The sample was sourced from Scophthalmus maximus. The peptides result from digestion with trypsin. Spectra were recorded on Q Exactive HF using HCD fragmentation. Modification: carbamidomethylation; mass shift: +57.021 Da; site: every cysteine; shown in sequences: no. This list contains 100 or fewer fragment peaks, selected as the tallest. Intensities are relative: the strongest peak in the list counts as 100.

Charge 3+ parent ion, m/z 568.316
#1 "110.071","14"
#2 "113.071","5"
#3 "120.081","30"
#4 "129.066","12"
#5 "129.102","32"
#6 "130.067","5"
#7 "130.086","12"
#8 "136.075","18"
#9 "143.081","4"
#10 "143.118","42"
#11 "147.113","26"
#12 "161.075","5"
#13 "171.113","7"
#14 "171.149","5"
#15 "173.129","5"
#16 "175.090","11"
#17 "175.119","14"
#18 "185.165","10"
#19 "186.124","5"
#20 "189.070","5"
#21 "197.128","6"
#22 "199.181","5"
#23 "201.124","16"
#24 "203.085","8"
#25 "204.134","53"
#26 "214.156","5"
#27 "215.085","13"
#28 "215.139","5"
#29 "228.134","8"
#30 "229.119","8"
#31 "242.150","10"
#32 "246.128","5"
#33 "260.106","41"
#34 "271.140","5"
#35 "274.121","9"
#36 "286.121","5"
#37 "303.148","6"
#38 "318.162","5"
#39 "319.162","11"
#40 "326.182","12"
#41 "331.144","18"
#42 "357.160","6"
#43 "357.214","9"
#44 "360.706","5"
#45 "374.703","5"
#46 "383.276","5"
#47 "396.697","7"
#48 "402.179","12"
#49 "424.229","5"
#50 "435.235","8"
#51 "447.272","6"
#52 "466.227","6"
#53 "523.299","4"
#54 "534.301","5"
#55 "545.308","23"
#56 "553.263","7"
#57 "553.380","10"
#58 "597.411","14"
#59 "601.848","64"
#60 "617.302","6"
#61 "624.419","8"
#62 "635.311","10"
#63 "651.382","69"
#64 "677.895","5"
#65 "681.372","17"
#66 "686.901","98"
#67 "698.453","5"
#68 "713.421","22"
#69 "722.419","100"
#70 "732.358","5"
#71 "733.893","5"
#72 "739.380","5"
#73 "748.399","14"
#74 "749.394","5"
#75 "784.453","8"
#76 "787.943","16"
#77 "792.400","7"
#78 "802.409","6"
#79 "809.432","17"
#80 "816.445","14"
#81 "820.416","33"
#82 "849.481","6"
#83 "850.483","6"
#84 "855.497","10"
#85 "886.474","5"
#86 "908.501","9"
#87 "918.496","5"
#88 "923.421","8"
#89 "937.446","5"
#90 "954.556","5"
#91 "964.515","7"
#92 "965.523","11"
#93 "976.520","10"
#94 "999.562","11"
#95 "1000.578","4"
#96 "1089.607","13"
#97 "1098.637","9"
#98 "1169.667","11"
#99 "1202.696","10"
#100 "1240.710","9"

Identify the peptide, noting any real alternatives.
AGMAAVILRPGLSFDGK, 99%

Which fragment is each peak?
120.081: immonium F
129.066: b2
129.102: y1-H2O
130.086: y1-NH3
143.081: int. AA
143.118: int. AV-CO
147.113: y1
161.075: int. GM-CO
171.113: int. AV
173.129: int. LS-CO
175.090: int. MA-CO
186.124: y2-H2O
189.070: int. GM
201.124: int. LS
203.085: int. MA
204.134: y2
242.150: int. AAV
260.106: b3
274.121: int. MAA
303.148: a4
319.162: y3
331.144: b4
383.276: int. ILR
402.179: b5
466.227: y4
545.308: y10 2+
553.263: y5
601.848: y11 2+
651.382: y12 2+
677.895: y13-H2O 2+
686.901: y13 2+
713.421: y14-H2O 2+
722.419: y14 2+
787.943: y15 2+
802.409: y8-H2O
816.445: y16 2+
820.416: y8
976.520: y9
1089.607: y10
1202.696: y11

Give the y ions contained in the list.
y1, y2, y3, y4, y5, y8, y9, y10, y11, y12, y13, y14, y15 and y16.